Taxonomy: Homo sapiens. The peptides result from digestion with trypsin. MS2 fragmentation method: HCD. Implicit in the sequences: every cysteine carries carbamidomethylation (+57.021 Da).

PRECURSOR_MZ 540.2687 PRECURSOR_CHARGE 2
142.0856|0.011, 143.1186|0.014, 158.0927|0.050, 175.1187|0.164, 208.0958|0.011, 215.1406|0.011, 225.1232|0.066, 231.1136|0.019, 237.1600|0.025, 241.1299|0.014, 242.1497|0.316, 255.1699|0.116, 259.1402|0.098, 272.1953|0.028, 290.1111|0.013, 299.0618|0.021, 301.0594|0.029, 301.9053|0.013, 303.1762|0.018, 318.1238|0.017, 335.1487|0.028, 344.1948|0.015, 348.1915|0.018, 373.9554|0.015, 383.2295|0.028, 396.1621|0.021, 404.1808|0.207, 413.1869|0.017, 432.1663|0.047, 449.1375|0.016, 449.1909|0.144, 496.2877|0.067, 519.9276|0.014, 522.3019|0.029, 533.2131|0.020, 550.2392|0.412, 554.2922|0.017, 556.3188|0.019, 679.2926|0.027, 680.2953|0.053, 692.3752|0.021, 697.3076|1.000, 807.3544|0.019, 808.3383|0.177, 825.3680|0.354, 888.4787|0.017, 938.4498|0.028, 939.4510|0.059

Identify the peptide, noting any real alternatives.
(+42.01)-VLQFTNCR (0.99)

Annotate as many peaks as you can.
142.0856 [b1]; 158.0927 [y1-NH3]; 175.1187 [y1]; 237.1600 [b2-H2O]; 242.1497 [internal LQ]; 255.1699 [b2]; 318.1238 [y2-NH3]; 335.1487 [y2]; 383.2295 [b3]; 404.1808 [y6-H2O(2+)]; 413.1869 [y6(2+)]; 432.1663 [y3-NH3]; 449.1909 [y3]; 533.2131 [y4-NH3]; 550.2392 [y4]; 679.2926 [y5-H2O]; 697.3076 [y5]; 807.3544 [y6-H2O]; 808.3383 [y6-NH3]; 825.3680 [y6]; 938.4498 [y7]

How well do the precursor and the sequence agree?
The theoretical value, m/z 540.2688, yields a relative error of -0.1 ppm.

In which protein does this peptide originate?
N-acetylglucosamine-6-phosphate deacetylase (AMDHD2, Q9Y303), residues 12 to 19.

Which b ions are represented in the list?
b1, b2 and b3.

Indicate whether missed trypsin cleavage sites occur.
None were missed.